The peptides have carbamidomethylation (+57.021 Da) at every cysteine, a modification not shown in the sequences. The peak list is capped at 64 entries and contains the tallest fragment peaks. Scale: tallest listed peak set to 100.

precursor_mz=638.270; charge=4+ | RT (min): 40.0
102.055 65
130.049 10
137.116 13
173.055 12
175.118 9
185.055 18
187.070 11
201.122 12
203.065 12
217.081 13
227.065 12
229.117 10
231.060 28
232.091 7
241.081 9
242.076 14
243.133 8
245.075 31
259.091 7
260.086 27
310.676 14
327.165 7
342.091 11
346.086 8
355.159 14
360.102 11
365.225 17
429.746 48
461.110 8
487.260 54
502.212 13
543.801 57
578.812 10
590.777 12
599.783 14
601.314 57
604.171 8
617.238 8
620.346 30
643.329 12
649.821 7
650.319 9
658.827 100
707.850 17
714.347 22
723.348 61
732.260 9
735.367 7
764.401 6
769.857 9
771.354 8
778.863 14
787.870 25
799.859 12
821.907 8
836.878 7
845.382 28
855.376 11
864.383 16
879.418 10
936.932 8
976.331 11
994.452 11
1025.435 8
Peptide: DGSLEDDEDEEDDLDEGVGGKRR (high)
Modifications: none
Formula: C99H156N30O49
Calculated mass: 2549.0637 Da
Backbone bonds with an ion: 15 of 22
Protein: General transcription factor 3C polypeptide 1 (GTF3C1, Q12789)
Position in protein: 1609-1631
Protein's organism: Homo sapiens
Annotation:
mz,ion
102.055,imm(E)
173.055,b2+
175.118,y1+
187.070,int EG
201.122,int SL
203.065,int DD-CO
217.081,int ED-CO
227.065,int ED-H2O
229.117,int DL
231.060,int DD
232.091,a3+
241.081,int EE-H2O
242.076,b3-H2O+
243.133,int LE
245.075,int ED
259.091,int EE
260.086,b3+
342.091,int EDD-H2O
355.159,b4-H2O+
360.102,int EDD
365.225,y7++
429.746,y8++
487.260,y9++
502.212,b5+
543.801,y10++
601.314,y11++
617.238,b6+
649.821,y12-H2O++
650.319,y12-NH3++
658.827,y12++
714.347,y13-H2O++
723.348,y13++
732.260,b7+
778.863,y14-H2O++
787.870,y14++
845.382,y15++
976.331,b9+

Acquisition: Origin (species): Homo sapiens. Conditions of this sample: extract: whole proteome; method: triplex SILAC (light/medium/heavy), basic reversed-phase fractionation, Q Exactive; silac mix: light lenalidomide 1 uM, medium lenalidomide 10 uM, heavy DMSO; fraction: A. Digestion: trypsin. Fragmentation was carried out by HCD.